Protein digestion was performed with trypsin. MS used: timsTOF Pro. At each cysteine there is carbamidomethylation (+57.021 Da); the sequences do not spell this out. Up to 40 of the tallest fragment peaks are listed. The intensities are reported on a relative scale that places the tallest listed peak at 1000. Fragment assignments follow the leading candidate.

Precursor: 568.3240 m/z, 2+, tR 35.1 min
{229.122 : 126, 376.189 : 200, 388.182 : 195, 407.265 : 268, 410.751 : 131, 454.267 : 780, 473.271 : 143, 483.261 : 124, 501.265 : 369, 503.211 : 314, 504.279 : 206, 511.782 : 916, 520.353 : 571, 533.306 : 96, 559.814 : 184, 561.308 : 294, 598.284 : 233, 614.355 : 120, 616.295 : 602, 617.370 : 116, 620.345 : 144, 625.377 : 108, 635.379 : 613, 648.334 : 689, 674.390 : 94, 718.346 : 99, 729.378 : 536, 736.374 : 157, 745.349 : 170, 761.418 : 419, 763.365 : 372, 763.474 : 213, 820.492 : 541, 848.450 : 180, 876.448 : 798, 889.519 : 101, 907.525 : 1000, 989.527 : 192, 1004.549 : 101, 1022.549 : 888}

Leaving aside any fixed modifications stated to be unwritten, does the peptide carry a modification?
No, none to report.

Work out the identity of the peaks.
407.265  y3+
520.353  y4+
635.379  y5+
763.474  y6+
820.492  y7+
410.751  y7++
907.525  y8+
454.267  y8++
1022.549  y9+
511.782  y9++
229.122  b2+
501.265  b5+
616.295  b6+
729.378  b7+
876.448  b8+
989.527  b9+
617.370  y5-H2O+
889.519  y8-H2O+
1004.549  y9-H2O+
483.261  b5-H2O+
598.284  b6-H2O+
473.271  a5+
848.450  a8+
559.814  precursor-NH3++
376.189  internal DLF
388.182  internal DSGK
504.279  internal KDLF

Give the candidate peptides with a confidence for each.
LDSGKDLFIK, very strong

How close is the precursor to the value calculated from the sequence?
Against the calculated m/z of 568.3215, the error is +4.4 ppm.